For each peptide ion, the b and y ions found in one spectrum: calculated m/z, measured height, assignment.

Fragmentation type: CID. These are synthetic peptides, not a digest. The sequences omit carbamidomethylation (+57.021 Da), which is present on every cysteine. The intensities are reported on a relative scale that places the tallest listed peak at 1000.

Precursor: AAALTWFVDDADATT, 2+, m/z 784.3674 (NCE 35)
m/z=292.15 I=21 annotation=y3,
m/z=327.20 I=125 annotation=b4,
m/z=407.18 I=62 annotation=y4,
m/z=428.25 I=292 annotation=b5,
m/z=478.21 I=42 annotation=y5,
m/z=593.24 I=104 annotation=y6,
m/z=614.33 I=812 annotation=b6,
m/z=708.27 I=688 annotation=y7,
m/z=761.40 I=1000 annotation=b7,
m/z=807.34 I=542 annotation=y8,
m/z=860.47 I=958 annotation=b8,
m/z=954.41 I=958 annotation=y9,
m/z=975.49 I=208 annotation=b9,
m/z=1090.52 I=104 annotation=b10,
m/z=1140.48 I=250 annotation=y10,
m/z=1161.56 I=375 annotation=b11,
m/z=1241.53 I=229 annotation=y11,
m/z=1276.58 I=188 annotation=b12,
m/z=1347.62 I=479 annotation=b13,
m/z=1354.62 I=62 annotation=y12,
m/z=1448.67 I=42 annotation=b14

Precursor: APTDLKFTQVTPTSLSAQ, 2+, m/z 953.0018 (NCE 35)
m/z=305.15 I=16 annotation=y3,
m/z=385.17 I=66 annotation=b4,
m/z=418.23 I=33 annotation=y4,
m/z=498.26 I=33 annotation=b5,
m/z=501.77 I=16 annotation=b9++,
m/z=505.26 I=33 annotation=y5,
m/z=606.31 I=16 annotation=y6,
m/z=626.35 I=98 annotation=b6,
m/z=700.87 I=33 annotation=b13++,
m/z=703.36 I=803 annotation=y7,
m/z=704.38 I=328 annotation=y13++,
m/z=744.39 I=33 annotation=b14++,
m/z=760.92 I=33 annotation=y14++,
m/z=773.42 I=148 annotation=b7,
m/z=800.93 I=66 annotation=b15++,
m/z=804.41 I=803 annotation=y8,
m/z=818.43 I=16 annotation=y15++,
m/z=844.45 I=82 annotation=b16++,
m/z=868.96 I=16 annotation=y16++,
m/z=874.47 I=180 annotation=b8,
m/z=879.97 I=394 annotation=b17++,
m/z=903.48 I=98 annotation=y9,
m/z=917.48 I=49 annotation=y17++,
m/z=1002.53 I=148 annotation=b9,
m/z=1031.54 I=148 annotation=y10,
m/z=1101.59 I=1000 annotation=b10,
m/z=1132.58 I=98 annotation=y11,
m/z=1202.64 I=967 annotation=b11,
m/z=1279.65 I=66 annotation=y12,
m/z=1299.69 I=33 annotation=b12,
m/z=1400.74 I=82 annotation=b13,
m/z=1407.75 I=49 annotation=y13,
m/z=1487.77 I=49 annotation=b14,
m/z=1520.83 I=49 annotation=y14,
m/z=1600.86 I=98 annotation=b15,
m/z=1687.89 I=33 annotation=b16,
m/z=1758.93 I=33 annotation=b17

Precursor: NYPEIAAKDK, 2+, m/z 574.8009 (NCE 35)
m/z=262.14 I=30 annotation=y2,
m/z=278.11 I=180 annotation=b2,
m/z=375.17 I=40 annotation=b3,
m/z=390.23 I=40 annotation=y3,
m/z=436.25 I=460 annotation=y8++,
m/z=444.23 I=10 annotation=b8++,
m/z=461.27 I=80 annotation=y4,
m/z=501.75 I=40 annotation=b9++,
m/z=504.21 I=30 annotation=b4,
m/z=517.78 I=160 annotation=y9++,
m/z=532.31 I=120 annotation=y5,
m/z=617.29 I=10 annotation=b5,
m/z=645.39 I=40 annotation=y6,
m/z=759.37 I=20 annotation=b7,
m/z=774.44 I=50 annotation=y7,
m/z=871.49 I=1000 annotation=y8,
m/z=887.46 I=100 annotation=b8

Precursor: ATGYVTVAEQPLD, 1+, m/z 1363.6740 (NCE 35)
m/z=472.24 I=20 annotation=y4,
m/z=492.25 I=20 annotation=b5,
m/z=593.29 I=40 annotation=b6,
m/z=601.28 I=30 annotation=y5,
m/z=672.32 I=130 annotation=y6,
m/z=692.36 I=160 annotation=b7,
m/z=763.40 I=80 annotation=b8,
m/z=771.39 I=30 annotation=y7,
m/z=872.44 I=80 annotation=y8,
m/z=892.44 I=210 annotation=b9,
m/z=971.50 I=20 annotation=y9,
m/z=1020.50 I=1000 annotation=b10,
m/z=1117.55 I=60 annotation=b11,
m/z=1134.57 I=10 annotation=y10,
m/z=1191.59 I=30 annotation=y11,
m/z=1230.64 I=210 annotation=b12

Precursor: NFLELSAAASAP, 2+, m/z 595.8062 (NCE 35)
m/z=187.11 I=400 annotation=y2,
m/z=262.12 I=40 annotation=b2,
m/z=274.14 I=10 annotation=y3,
m/z=345.18 I=160 annotation=y4,
m/z=375.20 I=80 annotation=b3,
m/z=416.21 I=180 annotation=y5,
m/z=487.25 I=260 annotation=y6,
m/z=504.25 I=420 annotation=b4,
m/z=574.28 I=1000 annotation=y7,
m/z=617.33 I=810 annotation=b5,
m/z=687.37 I=590 annotation=y8,
m/z=704.36 I=280 annotation=b6,
m/z=775.40 I=260 annotation=b7,
m/z=816.41 I=200 annotation=y9,
m/z=846.44 I=390 annotation=b8,
m/z=917.47 I=20 annotation=b9,
m/z=929.49 I=140 annotation=y10,
m/z=1004.50 I=550 annotation=b10,
m/z=1076.56 I=10 annotation=y11

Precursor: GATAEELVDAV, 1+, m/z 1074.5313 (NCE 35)
m/z=516.30 I=20 annotation=y5,
m/z=559.24 I=40 annotation=b6,
m/z=672.32 I=120 annotation=b7,
m/z=771.39 I=360 annotation=b8,
m/z=774.39 I=20 annotation=y7,
m/z=845.43 I=20 annotation=y8,
m/z=886.42 I=230 annotation=b9,
m/z=957.45 I=1000 annotation=b10,
m/z=1017.51 I=20 annotation=y10

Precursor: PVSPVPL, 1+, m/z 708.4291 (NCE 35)
m/z=229.15 I=340 annotation=y2,
m/z=284.16 I=250 annotation=b3,
m/z=328.22 I=20 annotation=y3,
m/z=381.21 I=60 annotation=b4,
m/z=425.28 I=300 annotation=y4,
m/z=480.28 I=1000 annotation=b5,
m/z=512.31 I=190 annotation=y5,
m/z=577.33 I=120 annotation=b6

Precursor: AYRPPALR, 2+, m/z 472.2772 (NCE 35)
m/z=175.12 I=270 annotation=y1,
m/z=228.65 I=20 annotation=y4++,
m/z=235.11 I=90 annotation=b2,
m/z=277.18 I=80 annotation=y5++,
m/z=288.20 I=30 annotation=y2,
m/z=328.68 I=20 annotation=b6++,
m/z=355.23 I=40 annotation=y6++,
m/z=359.24 I=30 annotation=y3,
m/z=385.22 I=60 annotation=b7++,
m/z=391.21 I=450 annotation=b3,
m/z=436.76 I=50 annotation=y7++,
m/z=456.29 I=90 annotation=y4,
m/z=488.26 I=20 annotation=b4,
m/z=553.35 I=1000 annotation=y5,
m/z=585.31 I=20 annotation=b5,
m/z=656.35 I=160 annotation=b6,
m/z=769.44 I=350 annotation=b7

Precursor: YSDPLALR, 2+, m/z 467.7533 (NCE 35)
m/z=175.12 I=50 annotation=y1,
m/z=251.10 I=360 annotation=b2,
m/z=285.19 I=80 annotation=y5++,
m/z=288.20 I=70 annotation=y2,
m/z=342.71 I=230 annotation=y6++,
m/z=359.24 I=100 annotation=y3,
m/z=366.13 I=450 annotation=b3,
m/z=472.32 I=20 annotation=y4,
m/z=569.38 I=1000 annotation=y5,
m/z=576.27 I=40 annotation=b5,
m/z=647.30 I=50 annotation=b6,
m/z=684.40 I=910 annotation=y6,
m/z=760.39 I=50 annotation=b7,
m/z=771.44 I=180 annotation=y7

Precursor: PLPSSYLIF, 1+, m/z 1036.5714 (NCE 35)
m/z=395.23 I=40 annotation=b4,
m/z=482.26 I=20 annotation=b5,
m/z=645.32 I=100 annotation=b6,
m/z=729.38 I=30 annotation=y6,
m/z=758.41 I=550 annotation=b7,
m/z=826.43 I=340 annotation=y7,
m/z=871.49 I=1000 annotation=b8